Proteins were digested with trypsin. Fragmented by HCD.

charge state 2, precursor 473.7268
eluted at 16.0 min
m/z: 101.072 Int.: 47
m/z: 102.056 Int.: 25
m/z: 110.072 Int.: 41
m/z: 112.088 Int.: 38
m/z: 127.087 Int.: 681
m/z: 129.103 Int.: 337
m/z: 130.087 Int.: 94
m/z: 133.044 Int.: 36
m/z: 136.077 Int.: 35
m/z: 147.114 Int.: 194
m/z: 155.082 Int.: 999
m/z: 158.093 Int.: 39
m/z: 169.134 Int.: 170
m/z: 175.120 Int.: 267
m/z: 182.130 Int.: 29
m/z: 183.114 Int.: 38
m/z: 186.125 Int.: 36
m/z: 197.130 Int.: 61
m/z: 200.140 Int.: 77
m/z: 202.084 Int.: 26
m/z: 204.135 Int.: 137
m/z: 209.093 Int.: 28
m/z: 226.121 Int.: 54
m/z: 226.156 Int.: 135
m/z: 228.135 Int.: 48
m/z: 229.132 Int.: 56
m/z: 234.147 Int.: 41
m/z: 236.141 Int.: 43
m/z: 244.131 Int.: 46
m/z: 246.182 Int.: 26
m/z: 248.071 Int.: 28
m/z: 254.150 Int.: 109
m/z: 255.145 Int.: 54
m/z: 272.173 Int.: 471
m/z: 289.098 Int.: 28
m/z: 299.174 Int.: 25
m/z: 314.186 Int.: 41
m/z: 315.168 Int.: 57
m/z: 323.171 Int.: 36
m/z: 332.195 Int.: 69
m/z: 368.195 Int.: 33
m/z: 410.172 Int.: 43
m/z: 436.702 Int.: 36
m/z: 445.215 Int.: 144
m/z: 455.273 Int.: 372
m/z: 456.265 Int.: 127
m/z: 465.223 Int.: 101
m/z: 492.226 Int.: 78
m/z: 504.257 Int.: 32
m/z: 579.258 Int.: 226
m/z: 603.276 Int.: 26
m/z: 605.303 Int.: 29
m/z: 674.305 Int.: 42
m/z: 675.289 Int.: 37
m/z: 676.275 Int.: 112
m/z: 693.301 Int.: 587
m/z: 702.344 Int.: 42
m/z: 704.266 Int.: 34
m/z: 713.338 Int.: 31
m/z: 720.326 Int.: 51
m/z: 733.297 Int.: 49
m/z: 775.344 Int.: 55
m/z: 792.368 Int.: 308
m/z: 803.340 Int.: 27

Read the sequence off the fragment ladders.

The precursor appears at m/z 473.7268 with charge 2+; its neutral mass is 945.439 Da.

With water plus a proton (19.018) as the starting point, the y ladder from the C-terminus reads:
y1 147.114: +128.096 = K
y2 204.135: +57.021 = G
y3 332.195: +128.060 = Q
y4 492.226: +160.031 = C(+57.02)
y5 579.258: +87.032 = S
y6 693.301: +114.043 = N
y7 792.368: +99.067 = V
Last y ion to whole peptide (MH+): 154.08 = possibly G + P

b series read N-terminus first; origin at a proton (1.007):
b2 155.082: +154.075 = possibly G + P
b3 254.150: +99.068 = V
b4 368.195: +114.045 = N

Partial sequence: [154.075]VNSC[Carbamidomethyl]QGK.

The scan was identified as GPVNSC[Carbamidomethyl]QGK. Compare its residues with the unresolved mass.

Gap 154.075 -> GP (154.074)
Calculated mass 945.434 Da; observed 945.439 Da.

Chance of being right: 99%
Assignments: 155.082 b(2); 127.087 a(2); 693.301 y(6); 129.103 y(1)-H2O; 792.368 y(7); 579.258 y(5); 147.114 y(1); 169.134 internal PV-CO; 445.215 y(8)++; 204.135 y(2); 226.156 a(3); 676.275 y(6)-NH3; 254.150 b(3); 130.087 y(1)-NH3; 492.226 y(4); 332.195 y(3); 197.130 internal PV; 315.168 y(3)-NH3; 775.344 y(7)-NH3; 101.072 imm(Q); 236.141 b(3)-H2O; 314.186 y(3)-H2O; 675.289 y(6)-H2O; 436.702 y(8)-NH3++; 186.125 y(2)-H2O; 133.044 imm(C(cam)); 368.195 b(4); 289.098 internal C[Carbamidomethyl]Q; 248.071 internal SC[Carbamidomethyl]; 202.084 internal NS